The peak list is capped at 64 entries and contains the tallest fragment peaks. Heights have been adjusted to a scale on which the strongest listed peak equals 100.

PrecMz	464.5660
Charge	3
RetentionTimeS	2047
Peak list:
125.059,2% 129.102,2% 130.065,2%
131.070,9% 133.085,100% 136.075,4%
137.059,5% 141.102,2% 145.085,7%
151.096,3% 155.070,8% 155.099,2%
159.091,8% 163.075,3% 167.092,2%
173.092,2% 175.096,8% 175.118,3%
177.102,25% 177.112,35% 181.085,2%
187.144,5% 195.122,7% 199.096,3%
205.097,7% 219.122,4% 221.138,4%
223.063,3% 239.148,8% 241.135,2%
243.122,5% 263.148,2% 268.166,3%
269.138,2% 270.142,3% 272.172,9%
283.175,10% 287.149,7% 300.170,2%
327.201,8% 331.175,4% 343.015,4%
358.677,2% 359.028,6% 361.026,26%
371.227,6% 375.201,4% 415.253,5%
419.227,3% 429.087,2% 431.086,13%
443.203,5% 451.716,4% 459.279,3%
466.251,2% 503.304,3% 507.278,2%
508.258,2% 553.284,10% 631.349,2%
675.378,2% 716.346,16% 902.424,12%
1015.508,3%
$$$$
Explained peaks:
y1 +R 175.118
y2 +P 272.172
y3 +H[Carbamidomethyl] 466.251
y4 +S 553.284
y5 +Y 716.346
y5^2 358.677
y6 +W 902.424
y6^2 451.716
y7 +L 1015.508
y7^2 508.258
b2 +GF 205.097
y6-NH3^2 443.203
a2 177.102
immonium Y 136.075
immonium W 159.091
Call: GFATLWYSH[Carbamidomethyl]PR (confidence 90%)
Calculated monoisotopic mass: 1390.6782 Da | Bond coverage: 8 of 10 | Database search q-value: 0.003 | Neutral mass: 1390.676 Da | Residues whose order the peaks leave open: G1-F2, A3-T4

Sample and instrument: Taxon: Drosophila melanogaster. Experimental condition: material: ovary; extract: streptavidin-enriched biotinylated peptides. The protein sample was treated with trypsin for digestion. Acquisition: HCD on Orbitrap Eclipse.